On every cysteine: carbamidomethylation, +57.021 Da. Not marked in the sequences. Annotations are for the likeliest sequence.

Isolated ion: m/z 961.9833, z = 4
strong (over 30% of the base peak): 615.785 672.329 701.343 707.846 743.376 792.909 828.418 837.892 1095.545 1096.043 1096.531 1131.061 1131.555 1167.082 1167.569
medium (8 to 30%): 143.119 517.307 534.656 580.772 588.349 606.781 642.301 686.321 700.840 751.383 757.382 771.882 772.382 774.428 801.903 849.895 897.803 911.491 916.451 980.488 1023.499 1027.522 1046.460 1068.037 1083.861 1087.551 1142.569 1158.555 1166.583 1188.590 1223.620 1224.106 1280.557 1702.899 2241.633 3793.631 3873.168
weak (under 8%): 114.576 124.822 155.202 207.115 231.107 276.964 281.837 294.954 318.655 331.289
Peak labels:
517.307	y4+
588.349	y5+ +A
774.428	y6+ +W
911.491	y7+ +H
751.383	y12++
801.903	y13++ +T
1023.499	y17++
1095.545	y19++ +GS
1131.061	y20++ +A
1166.583	y21++ +A
700.840	b13++
757.382	b14++ +L
792.909	b15++ +A
828.418	b16++ +A
672.329	b20+++
143.119	a2+
1096.043	y19++ iso1
1131.555	y20++ iso1
Match: GLPEKDRETDTSALAAGSSQEVTYAQLDHWALTQR - very likely
Mods: none; Formula: C164H258N48O59; Share of listed intensity explained: 42%; Bond coverage: 12 of 34; Precursor neutral mass: 3843.904 Da; Stretches of unproven order: G1-A13, G17-S18, S19-Q20, E21-V22, Y24-D28, L32-R35

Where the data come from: The origin of the sample is Homo sapiens. Fragmented by HCD.